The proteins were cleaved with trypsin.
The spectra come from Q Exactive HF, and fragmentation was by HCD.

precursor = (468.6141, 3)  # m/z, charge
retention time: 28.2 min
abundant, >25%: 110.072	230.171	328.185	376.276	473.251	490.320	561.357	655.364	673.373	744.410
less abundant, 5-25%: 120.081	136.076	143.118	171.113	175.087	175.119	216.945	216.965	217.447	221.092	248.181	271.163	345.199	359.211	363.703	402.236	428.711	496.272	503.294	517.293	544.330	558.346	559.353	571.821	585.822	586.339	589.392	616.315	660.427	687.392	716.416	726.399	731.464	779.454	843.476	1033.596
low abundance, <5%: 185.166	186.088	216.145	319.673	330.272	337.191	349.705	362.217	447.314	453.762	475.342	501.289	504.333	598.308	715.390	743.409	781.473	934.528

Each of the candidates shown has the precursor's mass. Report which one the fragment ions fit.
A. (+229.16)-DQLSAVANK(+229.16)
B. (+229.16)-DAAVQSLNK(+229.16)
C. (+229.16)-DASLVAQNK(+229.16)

Candidate A: (+229.16)-DQLSAVANK(+229.16). Matched b and y ions per candidate: 10 for A, 4 for B and 3 for C.

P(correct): 99%
Annotated peaks: [(143.12, "int(AV-CO)"), (171.11, "int(AV)"), (186.09, "int(AN)"), (230.17, "intact tag"), (345.20, "b1"), (376.28, "y1"), (490.32, "y2"), (544.33, "y3-NH3"), (558.35, "a3"), (561.36, "y3"), (586.34, "b3"), (655.36, "b4-H2O"), (660.43, "y4"), (673.37, "b4"), (716.42, "a5"), (726.40, "b5-H2O"), (731.46, "y5"), (744.41, "b5"), (843.48, "b6")]